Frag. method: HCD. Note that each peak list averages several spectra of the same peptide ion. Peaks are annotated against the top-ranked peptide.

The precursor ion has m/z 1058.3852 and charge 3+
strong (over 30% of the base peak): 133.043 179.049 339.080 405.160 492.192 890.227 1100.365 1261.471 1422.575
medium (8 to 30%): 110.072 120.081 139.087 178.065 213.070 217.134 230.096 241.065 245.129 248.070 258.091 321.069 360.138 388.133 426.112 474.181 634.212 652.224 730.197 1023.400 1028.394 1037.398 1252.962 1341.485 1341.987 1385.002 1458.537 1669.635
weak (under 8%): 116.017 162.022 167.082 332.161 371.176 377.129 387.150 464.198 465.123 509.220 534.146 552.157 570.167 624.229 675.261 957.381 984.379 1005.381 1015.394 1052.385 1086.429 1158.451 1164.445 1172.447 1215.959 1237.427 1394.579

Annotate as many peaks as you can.
y1 = 179.049, y2 = 339.080, y3 = 426.112, y5 = 570.167, y6 = 730.197, y7 = 890.227, y9 = 1100.365, y10 = 1237.427, y20++ = 1261.471, y21++ = 1341.485, y22++ = 1385.002, y23++ = 1458.537, b2 = 258.091, b3 = 405.160, b4 = 492.192, b5 = 652.224, b16++ = 1037.398, y2-H2O = 321.069, y5-H2O = 552.157, y20-NH3++ = 1252.962, b3-H2O = 387.150, b4-H2O = 474.181, b5-H2O = 634.212, b16-H2O++ = 1028.394, a1 = 133.043, a2 = 230.096, a4 = 464.198, a5 = 624.229, precursor-H2O+++ = 1052.385, int. PF-CO = 217.134, int. PF = 245.129, int. SC[Carbamidomethyl] = 248.070, int. PFS = 332.161, int. PIC[Carbamidomethyl] = 371.176, int. C[Carbamidomethyl]C[Carbamidomethyl]GS = 465.123, int. PIC[Carbamidomethyl]C[Carbamidomethyl]GS = 675.261, imm H = 110.072, imm F = 120.081, y21++ isotope = 1341.987

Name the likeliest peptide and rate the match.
{"C[Carbamidomethyl]PFSC[Carbamidomethyl]PTTC[Carbamidomethyl]C[Carbamidomethyl]RTTC[Carbamidomethyl]FHPIC[Carbamidomethyl]C[Carbamidomethyl]GSSC[Carbamidomethyl]C[Carbamidomethyl]": "99%"}

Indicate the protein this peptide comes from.
Keratin-associated protein 4-3 (KRTAP4-3, Q9BYR4), residues 171 to 195.